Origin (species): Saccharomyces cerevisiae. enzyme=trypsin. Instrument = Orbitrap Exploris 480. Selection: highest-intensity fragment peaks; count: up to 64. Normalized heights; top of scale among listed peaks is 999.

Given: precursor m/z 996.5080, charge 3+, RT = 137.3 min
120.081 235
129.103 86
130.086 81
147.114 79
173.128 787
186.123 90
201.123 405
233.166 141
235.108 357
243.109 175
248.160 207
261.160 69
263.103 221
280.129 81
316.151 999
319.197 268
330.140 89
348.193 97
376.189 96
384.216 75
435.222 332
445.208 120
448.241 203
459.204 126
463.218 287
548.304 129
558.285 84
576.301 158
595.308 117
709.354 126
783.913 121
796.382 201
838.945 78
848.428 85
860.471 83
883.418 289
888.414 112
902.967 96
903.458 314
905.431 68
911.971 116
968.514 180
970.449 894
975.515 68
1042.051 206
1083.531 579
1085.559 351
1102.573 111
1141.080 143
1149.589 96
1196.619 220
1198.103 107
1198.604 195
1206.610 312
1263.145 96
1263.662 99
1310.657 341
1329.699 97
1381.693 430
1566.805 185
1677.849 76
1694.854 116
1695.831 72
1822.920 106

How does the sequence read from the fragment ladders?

Since the precursor at m/z 996.5080 has charge 3+, its neutral mass is 2986.502 Da.

Take water plus a proton (19.018) as the start and read the y series from the C-terminus:
y1 147.114: +128.096 = K
y2 248.160: +101.046 = T
y3 319.197: +71.037 = A
y4 448.241: +129.044 = E
y5 595.308: +147.067 = F
y6 709.354: +114.046 = N
y7 796.382: +87.028 = S
y8 883.418: +87.036 = S
y9 970.449: +87.031 = S
y10 1083.531: +113.082 = L/I
y11 1196.619: +113.088 = L/I
y12 1310.657: +114.038 = N
y13 1381.693: +71.036 = A
y14 1566.805: +185.112 = K(+57.02)
y15 1694.854: +128.049 = Q
y16 1822.920: +128.066 = Q
Beyond the last y ion, up to the whole peptide (MH+): 1164.59 = an open gap

Start at 1.007 (a proton) and follow the b series from the N-terminus:
b2 201.123: +200.116 = perhaps L/I + S, or T + V (order unknown)
b3 316.151: +115.028 = D
b4 463.218: +147.067 = F
b5 576.301: +113.083 = L/I
b(n) 905.431: +329.130 = an open gap
b(n) 1677.849: +772.418 = an open gap

The complement of y 1822.920 lies 260.17 from b 905.431: perhaps F + L/I (order unknown)

So far the sequence reads {200.116}DFL{329.130}{260.17}QQK[+57.0215]ANLLSSSNFEATK, with masses in place of the unread parts. Leu and Ile weigh the same, so both are written L.

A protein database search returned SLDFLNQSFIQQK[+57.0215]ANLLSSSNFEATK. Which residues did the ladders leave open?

SL weighs 200.116, for the gap of 200.116.
NQS weighs 329.134, for the gap of 329.130.
FI weighs 260.152, for the gap of 260.17.
Calculated mass 2986.504 Da; observed 2986.502 Da.

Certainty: probable, 90%
Fragment matches: F immonium 120.08; y1-H2O 129.10; y1-NH3 130.09; y1 147.11; a2 173.13; b2 201.12; FL-CO internal 233.17; SF internal 235.11; NQ internal 243.11; y2 248.16; FL internal 261.16; DF internal 263.10; b3 316.15; y3 319.20; NQS internal 330.14; SFI internal 348.19; LDF internal 376.19; a4 435.22; b4-H2O 445.21; y4 448.24; b4 463.22; a5 548.30; b5-H2O 558.29; b5 576.30; y5 595.31; y6 709.35; y14^2 783.91; y7 796.38; y15-H2O^2 838.95; y8 883.42; b8-NH3 888.41; y16-H2O^2 902.97; y16-NH3^2 903.46; b8 905.43; y16^2 911.97; y17^2 968.51; y9 970.45; y18^2 1042.05; y10 1083.53; y19^2 1085.56; y20-NH3^2 1141.08; y20^2 1149.59; y11 1196.62; y21-NH3^2 1198.10; y21-NH3^2 isotope 1198.60; y21^2 1206.61; y22^2 1263.15; y12 1310.66; y13 1381.69; y14 1566.81; b14 1677.85; y15 1694.85; y16 1822.92